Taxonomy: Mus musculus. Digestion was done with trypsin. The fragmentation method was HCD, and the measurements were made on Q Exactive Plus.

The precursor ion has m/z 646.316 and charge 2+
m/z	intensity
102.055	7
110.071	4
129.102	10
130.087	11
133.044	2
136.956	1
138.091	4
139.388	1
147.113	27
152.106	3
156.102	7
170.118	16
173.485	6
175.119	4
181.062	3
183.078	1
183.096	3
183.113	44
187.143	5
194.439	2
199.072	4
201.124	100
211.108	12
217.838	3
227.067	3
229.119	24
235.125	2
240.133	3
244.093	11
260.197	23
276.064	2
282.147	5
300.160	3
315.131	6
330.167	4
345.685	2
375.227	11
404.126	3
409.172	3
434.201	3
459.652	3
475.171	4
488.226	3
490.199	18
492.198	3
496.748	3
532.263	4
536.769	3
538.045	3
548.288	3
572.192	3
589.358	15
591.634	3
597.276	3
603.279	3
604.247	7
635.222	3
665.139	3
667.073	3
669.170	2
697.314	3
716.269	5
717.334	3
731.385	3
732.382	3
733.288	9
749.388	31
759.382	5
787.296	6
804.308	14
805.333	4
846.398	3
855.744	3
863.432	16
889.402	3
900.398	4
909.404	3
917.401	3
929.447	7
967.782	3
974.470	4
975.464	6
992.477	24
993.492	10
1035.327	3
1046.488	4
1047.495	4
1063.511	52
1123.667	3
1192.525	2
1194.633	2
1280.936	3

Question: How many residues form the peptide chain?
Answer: A total of 10 residues.

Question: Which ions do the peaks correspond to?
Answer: y1 = 147.113; y2 = 260.197; y3 = 375.227; y4 = 589.358; y5 = 749.388; y6 = 863.432; y7 = 992.477; y8 = 1063.511; y8 2+ = 532.263; b2 = 229.119; b3 = 300.160; b7 = 917.401; y1-H2O = 129.102; y1-NH3 = 130.087; y5-H2O = 731.385; y6-NH3 = 846.398; y7-H2O = 974.470; y7-NH3 2+ = 488.226; y8-NH3 = 1046.488; b2-H2O = 211.108; b3-H2O = 282.147; a1 = 102.055; a2 = 201.124; int. EN = 244.093; int. AEN = 315.131; int. K(+86.04)D = 330.167; int. ENC(+57.02) = 404.126; int. C(+57.02)K(+86.04)D = 490.199; int. C(+57.02)K(+86.04)DI = 603.279; immonium C(cam) = 133.044; y8-NH3 13C = 1047.495

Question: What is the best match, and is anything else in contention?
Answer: {"EVAENC(+57.02)K(+86.04)DIK": "90%"}

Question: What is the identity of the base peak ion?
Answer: The peak at m/z 201.124 comes from a2, that is, the first 2 residues (EV), charge 1+, minus CO.

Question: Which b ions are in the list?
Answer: b2, b3 and b7.

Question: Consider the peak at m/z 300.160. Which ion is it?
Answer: Peak m/z 300.160 -> b3: the first 3 residues (EVA), charge 1+.

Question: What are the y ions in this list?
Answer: y1, y2, y3, y4, y5, y6, y7 and y8.